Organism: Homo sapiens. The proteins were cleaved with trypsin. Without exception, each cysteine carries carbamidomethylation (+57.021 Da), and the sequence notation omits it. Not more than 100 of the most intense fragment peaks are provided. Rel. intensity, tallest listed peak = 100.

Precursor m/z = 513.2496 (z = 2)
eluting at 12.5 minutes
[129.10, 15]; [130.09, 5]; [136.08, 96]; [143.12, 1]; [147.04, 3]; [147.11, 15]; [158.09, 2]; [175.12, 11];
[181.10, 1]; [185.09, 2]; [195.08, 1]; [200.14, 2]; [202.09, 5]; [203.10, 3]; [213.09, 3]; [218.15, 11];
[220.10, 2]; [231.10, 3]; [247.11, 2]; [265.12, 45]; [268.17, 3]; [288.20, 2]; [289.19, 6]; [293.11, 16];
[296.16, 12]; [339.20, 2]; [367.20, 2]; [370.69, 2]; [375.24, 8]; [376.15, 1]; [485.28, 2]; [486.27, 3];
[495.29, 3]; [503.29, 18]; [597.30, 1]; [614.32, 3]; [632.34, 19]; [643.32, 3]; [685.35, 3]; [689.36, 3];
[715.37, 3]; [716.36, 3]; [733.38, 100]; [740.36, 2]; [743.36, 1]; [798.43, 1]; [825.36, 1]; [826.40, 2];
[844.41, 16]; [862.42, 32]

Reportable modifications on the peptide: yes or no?
Yes, it is modified: deamidation on Q2.

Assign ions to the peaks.
175.12 -> y1 +R, 288.20 -> y2 +L, 375.24 -> y3 +S, 503.29 -> y4 +Q, 632.34 -> y5 +E, 733.38 -> y6 +T, 367.20 -> y6++, 862.42 -> y7 +Q[+0.9840], 293.11 -> b2 +YQ[+0.9840], 158.09 -> y1-NH3, 485.28 -> y4-H2O, 486.27 -> y4-NH3, 614.32 -> y5-H2O, 715.37 -> y6-H2O, 844.41 -> y7-H2O, 376.15 -> b3-H2O, 265.12 -> a2, 203.10 -> internal Q[+0.9840]T-CO, 213.09 -> internal Q[+0.9840]T-H2O, 231.10 -> internal Q[+0.9840]T, 136.08 -> Y immonium

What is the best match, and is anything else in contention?
#1 YQ[+0.9840]TEQSLR (confident)

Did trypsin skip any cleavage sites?
Count: 0.

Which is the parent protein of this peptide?
Keratin, type I cuticular Ha4 (KRT34, O76011), residues 145 to 152; it is shared, with other genes numbering 1.

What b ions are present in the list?
b2.